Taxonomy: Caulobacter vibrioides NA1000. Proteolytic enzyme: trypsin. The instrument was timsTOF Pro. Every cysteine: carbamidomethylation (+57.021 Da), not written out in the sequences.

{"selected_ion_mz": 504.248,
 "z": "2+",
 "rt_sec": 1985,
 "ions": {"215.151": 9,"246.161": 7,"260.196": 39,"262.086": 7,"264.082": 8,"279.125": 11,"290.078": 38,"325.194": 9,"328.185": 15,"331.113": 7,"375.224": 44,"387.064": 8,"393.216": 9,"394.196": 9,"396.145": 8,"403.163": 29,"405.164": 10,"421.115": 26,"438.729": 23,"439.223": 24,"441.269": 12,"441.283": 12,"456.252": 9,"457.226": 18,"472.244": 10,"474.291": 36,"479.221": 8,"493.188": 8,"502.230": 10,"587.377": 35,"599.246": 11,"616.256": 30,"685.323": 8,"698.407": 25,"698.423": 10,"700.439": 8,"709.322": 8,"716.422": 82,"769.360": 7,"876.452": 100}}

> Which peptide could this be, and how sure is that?
- MCELVDLK	99%

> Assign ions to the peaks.
260.196 is y2, 262.086 is int CE-CO, 264.082 is a2, 290.078 is int CE, 328.185 is int LVD, 375.224 is y3, 403.163 is int CEL, 421.115 is b3, 438.729 is y7^2, 441.269 is int LVDL, 457.226 is int ELVD, 474.291 is y4, 502.230 is int CELV, 587.377 is y5, 698.407 is y6-H2O, 716.422 is y6, 876.452 is y7

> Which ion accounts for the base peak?
At m/z 876.452: y7, corresponding to the last 7 residues (CELVDLK), charge 1+.

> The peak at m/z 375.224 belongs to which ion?
What appears at m/z 375.224 is y3, namely the last 3 residues (DLK), charge 1+.